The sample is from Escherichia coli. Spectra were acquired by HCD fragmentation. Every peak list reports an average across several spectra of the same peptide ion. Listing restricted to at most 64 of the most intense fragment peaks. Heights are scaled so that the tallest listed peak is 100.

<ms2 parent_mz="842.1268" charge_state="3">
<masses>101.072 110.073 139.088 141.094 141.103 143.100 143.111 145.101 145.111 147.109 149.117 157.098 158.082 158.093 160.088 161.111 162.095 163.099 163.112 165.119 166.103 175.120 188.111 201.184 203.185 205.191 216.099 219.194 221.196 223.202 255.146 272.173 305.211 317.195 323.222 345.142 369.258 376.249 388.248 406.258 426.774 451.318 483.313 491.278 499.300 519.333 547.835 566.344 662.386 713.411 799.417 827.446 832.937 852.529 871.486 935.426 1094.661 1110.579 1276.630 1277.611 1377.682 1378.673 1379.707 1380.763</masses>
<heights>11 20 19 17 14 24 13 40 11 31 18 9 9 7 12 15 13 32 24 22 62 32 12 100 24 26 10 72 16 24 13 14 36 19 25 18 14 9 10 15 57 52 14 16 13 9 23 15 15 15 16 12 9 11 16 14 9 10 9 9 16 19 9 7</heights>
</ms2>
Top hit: [iTRAQ8plex]-K[iTRAQ8plex]DLETQSQDGTFDK[iTRAQ8plex] (confident, 99%)
Calculated mass: 2523.3585 Da
Protein match: Small ribosomal subunit protein uS2 (rpsB, P0A7V0)
Residues: 115-128
Organism: Escherichia coli
Interpreted peaks: 101.072: immonium Q, 305.211: whole tag, 369.258: b1(2+), 426.774: b2(2+), 451.318: y1, 483.313: b3(2+), 547.835: b4(2+), 566.344: y2, 662.386: b6(2+), 713.411: y3, 827.446: b9(2+), 852.529: b2, 871.486: y5, 1094.661: b4